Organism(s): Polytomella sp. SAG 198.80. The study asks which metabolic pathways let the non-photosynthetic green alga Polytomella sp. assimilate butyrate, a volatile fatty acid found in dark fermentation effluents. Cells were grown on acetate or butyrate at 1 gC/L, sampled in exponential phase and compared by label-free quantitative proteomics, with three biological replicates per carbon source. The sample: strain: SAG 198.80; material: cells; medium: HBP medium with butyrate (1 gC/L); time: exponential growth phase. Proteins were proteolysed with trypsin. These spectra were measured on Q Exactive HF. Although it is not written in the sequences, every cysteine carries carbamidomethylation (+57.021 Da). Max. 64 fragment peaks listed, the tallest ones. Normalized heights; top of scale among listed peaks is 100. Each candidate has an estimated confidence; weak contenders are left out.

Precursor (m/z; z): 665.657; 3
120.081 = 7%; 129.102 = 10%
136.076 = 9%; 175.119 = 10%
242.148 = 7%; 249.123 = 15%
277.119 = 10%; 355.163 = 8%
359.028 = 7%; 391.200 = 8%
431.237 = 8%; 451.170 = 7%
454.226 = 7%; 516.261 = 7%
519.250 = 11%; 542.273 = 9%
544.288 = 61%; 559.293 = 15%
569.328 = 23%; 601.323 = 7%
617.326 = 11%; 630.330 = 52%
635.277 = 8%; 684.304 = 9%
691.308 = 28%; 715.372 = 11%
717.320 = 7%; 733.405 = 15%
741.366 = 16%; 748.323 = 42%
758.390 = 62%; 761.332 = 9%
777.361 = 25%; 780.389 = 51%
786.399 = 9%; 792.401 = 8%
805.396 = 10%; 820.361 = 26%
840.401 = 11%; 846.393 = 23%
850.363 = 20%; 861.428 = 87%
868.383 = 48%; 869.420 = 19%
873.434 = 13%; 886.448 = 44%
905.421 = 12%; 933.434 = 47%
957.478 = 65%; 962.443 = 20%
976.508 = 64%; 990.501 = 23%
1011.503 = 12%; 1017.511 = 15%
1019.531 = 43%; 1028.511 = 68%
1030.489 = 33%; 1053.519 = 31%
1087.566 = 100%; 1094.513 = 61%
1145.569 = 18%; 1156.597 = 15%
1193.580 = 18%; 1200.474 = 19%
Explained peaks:
  1028.511 y10
  957.478 y9
  758.390 y7
  630.330 y6
  868.383 b9
  886.448 y8
  850.363 b9-H2O
  869.420 y8-NH3
  741.366 y7-NH3
  559.293 y5
  1011.503 y10-NH3
  175.119 y1
  542.273 y5-NH3
  136.076 immonium Y
  431.237 y4
  242.148 int AAV
Suggested sequence: TGYESSTAAVAAQQAQQAGR
P(correct): 90%
Chemical formula: C81H131N27O32; Bond coverage: 9 of 19; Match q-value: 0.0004; Measured neutral mass: 1993.949 Da; Stretches of unproven order: T1-A9, Q17-G19